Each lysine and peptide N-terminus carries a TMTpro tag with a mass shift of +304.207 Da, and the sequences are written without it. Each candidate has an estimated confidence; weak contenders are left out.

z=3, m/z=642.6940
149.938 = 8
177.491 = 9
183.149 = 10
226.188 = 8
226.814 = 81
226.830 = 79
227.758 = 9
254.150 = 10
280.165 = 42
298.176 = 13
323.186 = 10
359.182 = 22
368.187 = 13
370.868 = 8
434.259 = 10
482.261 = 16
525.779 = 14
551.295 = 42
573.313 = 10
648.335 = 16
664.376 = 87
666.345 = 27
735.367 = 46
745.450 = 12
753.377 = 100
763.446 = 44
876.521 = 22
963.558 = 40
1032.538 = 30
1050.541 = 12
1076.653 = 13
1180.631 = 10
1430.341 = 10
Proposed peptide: EMTSPLSLVISAFAR, firm, 99%
Modified residues: only the fixed ones
Monoisotopic mass: 1925.0617 Da
Precursor error: -0.8 ppm
Bonds covered: 9 of 14
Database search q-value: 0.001
Precursor neutral mass: 1925.060 Da
Stretches of unproven order: M2-T3, S11-R15
Fragment annotation:
m/z 280.165: int SPL-H2O
m/z 298.176: int SPL
m/z 434.259: b1
m/z 551.295: y5
m/z 648.335: b3-H2O
m/z 664.376: y6
m/z 666.345: b3
m/z 735.367: b4-H2O
m/z 745.450: y7-H2O
m/z 753.377: b4
m/z 763.446: y7
m/z 876.521: y8
m/z 963.558: y9
m/z 1032.538: b7-H2O
m/z 1050.541: b7
m/z 1076.653: y10

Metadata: The digesting enzyme was trypsin. Acquired on Orbitrap Fusion Lumos.